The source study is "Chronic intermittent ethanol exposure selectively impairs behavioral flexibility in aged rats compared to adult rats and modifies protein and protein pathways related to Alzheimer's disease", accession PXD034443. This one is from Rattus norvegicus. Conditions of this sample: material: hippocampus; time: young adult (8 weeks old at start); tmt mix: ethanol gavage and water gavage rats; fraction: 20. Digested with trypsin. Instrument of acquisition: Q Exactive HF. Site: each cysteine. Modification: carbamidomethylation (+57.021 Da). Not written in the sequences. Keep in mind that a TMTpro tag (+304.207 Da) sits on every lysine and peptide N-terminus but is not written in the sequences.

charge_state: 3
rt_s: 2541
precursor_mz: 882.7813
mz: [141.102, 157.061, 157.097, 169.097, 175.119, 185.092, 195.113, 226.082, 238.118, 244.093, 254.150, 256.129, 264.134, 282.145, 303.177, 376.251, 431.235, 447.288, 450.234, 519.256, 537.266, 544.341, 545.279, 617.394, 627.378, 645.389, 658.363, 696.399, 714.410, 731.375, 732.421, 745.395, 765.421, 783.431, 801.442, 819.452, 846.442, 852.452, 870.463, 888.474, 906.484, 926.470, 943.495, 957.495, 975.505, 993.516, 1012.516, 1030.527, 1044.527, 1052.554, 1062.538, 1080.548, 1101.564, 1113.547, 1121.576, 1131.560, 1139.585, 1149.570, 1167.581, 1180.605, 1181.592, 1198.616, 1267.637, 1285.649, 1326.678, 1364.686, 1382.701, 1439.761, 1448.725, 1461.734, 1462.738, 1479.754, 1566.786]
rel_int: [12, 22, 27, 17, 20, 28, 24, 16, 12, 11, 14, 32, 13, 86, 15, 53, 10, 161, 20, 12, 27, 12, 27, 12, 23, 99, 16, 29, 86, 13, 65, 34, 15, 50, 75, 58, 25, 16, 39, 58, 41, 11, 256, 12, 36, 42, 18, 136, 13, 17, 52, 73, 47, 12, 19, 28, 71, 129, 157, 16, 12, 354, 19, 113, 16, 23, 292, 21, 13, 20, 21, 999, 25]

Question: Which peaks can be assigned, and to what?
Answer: y1 +R (175.119), y3 +GA (303.177), y4 +Q (431.235), y5 +N (545.279), y6 +L (658.363), y7 +S (745.395), y8 +T (846.442), y9 +P (943.495), y10 +S (1030.527), y11 +A (1101.564), y12 +P (1198.616), y13 +S (1285.649), y14 +P (1382.701), y15 +P (1479.754), y16 +S (1566.786), b1 +A (376.251), b2 +A (447.288), b3 +P (544.341), b4 +T (645.389), b5 +S (732.421), b6 +S (819.452), b7 +S (906.484), b8 +S (993.516), b9 +S (1080.548), b10 +S (1167.581), b13 +PPS (1448.725), y9-NH3 (926.470), y10-H2O (1012.516), y12-H2O (1180.605), y12-NH3 (1181.592), y13-H2O (1267.637), y14-H2O (1364.686), y15-H2O (1461.734), y15-NH3 (1462.738), y15-H2O 2+ (731.375), b4-H2O (627.378), b5-H2O (714.410), b6-H2O (801.442), b7-H2O (888.474), b8-H2O (975.505), b9-H2O (1062.538), b10-H2O (1149.570), a4 (617.394), a9 (1052.554), a10 (1139.585), internal AP-CO (141.102), internal SP-CO (157.097), internal AP (169.097), internal SP (185.092), internal PP (195.113), internal SPA-H2O (238.118), internal SPA (256.129), internal SPP-H2O (264.134), internal SPP (282.145), internal PPSPA (450.234), internal PPSPAS (537.266)

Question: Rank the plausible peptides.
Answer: AAPTSSSSSSPPSPASPTSLNQGAR
Confidence: firm, 99%

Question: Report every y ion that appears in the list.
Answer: y1, y3, y4, y5, y6, y7, y8, y9, y10, y11, y12, y13, y14, y15 and y16.

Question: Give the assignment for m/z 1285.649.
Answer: The annotation at m/z 1285.649 is y13, which stands for the last 13 residues (SPASPTSLNQGAR), charge 1+.

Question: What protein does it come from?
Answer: Enhancer trap locus 4 (Etl4, A0A8I6GEH8), residues 1936 to 1960.